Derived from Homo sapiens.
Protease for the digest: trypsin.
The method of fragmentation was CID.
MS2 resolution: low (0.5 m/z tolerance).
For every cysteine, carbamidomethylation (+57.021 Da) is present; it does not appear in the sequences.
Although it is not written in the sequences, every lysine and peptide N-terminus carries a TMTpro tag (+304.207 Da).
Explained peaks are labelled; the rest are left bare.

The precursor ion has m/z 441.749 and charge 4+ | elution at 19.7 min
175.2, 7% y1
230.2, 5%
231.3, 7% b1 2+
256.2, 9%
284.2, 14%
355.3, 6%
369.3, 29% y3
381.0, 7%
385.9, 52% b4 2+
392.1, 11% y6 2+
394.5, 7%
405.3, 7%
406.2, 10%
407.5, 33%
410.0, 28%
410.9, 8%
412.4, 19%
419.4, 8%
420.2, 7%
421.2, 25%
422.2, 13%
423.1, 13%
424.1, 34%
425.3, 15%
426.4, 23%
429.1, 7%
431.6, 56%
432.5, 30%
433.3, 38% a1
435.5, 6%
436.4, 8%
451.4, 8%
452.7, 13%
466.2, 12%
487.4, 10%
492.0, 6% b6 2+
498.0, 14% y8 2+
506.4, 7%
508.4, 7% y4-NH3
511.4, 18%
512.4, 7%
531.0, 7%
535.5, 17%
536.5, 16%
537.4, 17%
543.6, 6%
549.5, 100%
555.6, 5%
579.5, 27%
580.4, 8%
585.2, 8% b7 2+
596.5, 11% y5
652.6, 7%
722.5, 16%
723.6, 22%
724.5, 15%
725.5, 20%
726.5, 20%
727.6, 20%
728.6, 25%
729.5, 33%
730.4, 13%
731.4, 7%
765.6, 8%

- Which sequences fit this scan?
  RPPDDPWARPPR, good, 90%